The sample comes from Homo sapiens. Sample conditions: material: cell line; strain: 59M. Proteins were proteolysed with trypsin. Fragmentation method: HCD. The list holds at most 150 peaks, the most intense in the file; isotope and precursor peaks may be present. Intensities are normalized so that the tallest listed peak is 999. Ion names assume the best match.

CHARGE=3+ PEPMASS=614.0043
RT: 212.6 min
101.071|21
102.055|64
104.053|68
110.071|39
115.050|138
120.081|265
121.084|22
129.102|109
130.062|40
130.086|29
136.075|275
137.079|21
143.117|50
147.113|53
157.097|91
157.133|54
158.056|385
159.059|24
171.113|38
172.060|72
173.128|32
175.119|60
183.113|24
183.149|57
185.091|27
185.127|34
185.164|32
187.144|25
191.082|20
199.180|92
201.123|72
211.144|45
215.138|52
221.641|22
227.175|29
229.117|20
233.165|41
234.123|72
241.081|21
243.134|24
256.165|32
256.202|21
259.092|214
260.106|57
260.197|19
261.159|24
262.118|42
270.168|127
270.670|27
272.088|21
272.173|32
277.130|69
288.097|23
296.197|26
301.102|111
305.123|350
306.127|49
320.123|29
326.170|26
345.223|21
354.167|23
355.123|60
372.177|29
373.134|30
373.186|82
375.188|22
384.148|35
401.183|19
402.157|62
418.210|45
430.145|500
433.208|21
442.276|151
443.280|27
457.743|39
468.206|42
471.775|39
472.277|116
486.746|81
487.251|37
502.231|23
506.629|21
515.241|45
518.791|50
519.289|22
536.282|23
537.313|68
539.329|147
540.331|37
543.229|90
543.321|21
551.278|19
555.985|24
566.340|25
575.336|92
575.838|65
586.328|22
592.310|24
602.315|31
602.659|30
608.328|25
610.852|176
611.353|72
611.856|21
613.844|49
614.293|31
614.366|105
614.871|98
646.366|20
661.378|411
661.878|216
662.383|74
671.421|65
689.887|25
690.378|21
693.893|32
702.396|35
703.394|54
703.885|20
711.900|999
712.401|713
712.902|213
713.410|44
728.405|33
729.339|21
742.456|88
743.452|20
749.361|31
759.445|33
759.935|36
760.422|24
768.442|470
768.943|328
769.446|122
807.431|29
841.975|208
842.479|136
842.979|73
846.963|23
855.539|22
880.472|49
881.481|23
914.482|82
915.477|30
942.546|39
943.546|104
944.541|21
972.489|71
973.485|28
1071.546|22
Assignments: y1 +R 175.119, y2 +P 272.173, y6 646.366, y8 +PH 880.472, y9²⁺ +R 518.791, y10²⁺ +I 575.336, y11²⁺ +A 610.852, y12²⁺ +T 661.378, y13²⁺ +T 711.900, y14²⁺ +L 768.442, y15²⁺ +F 841.975, b1 +(carb)-N 158.056, b2 +F 305.123, b3 +L 418.210, y13-NH3²⁺ 703.394, y14-NH3²⁺ 759.935, b2-NH3 288.097, b3-NH3 401.183, b4-NH3 502.231, a1 130.062, a2 277.130, prec-NH3³⁺ 608.328, int(GI-CO) 143.117, int(AI-CO) 157.133, int(GI) 171.113, int(AI) 185.127, int(LT-CO) 187.144, int(LT) 215.138, int(FL-CO) 233.165, int(FL) 261.159, int(TAIR) 442.276, Imm-H 110.071, Imm-F 120.081, Imm-F isotope 121.084, b1 isotope 159.059, b2 isotope 306.127, int(TAIR) isotope 443.280, y9²⁺ isotope 519.289, y10²⁺ isotope 575.838, y11²⁺ isotope 611.353, y11²⁺ 2nd isotope 611.856, y12²⁺ isotope 661.878, y12²⁺ 2nd isotope 662.383, y13²⁺ isotope 712.401, y13²⁺ 2nd isotope 712.902, y13²⁺ 3rd isotope 713.410, y14²⁺ isotope 768.943, y14²⁺ 2nd isotope 769.446, y15²⁺ isotope 842.479, y15²⁺ 2nd isotope 842.979, y8 isotope 881.481
Top candidate: (carb)-NFLTTAIRPHGIFGPR
Match probability: 98%
Lower-ranked matches: none in contention
Theoretical neutral mass: 1838.9904 Da | Share of listed intensity explained: 55% | Protein: Sterol-4-alpha-carboxylate 3-dehydrogenase, decarboxylating (NSDHL, Q15738) | Residues the ladder does not order: P9-H10, G11-G14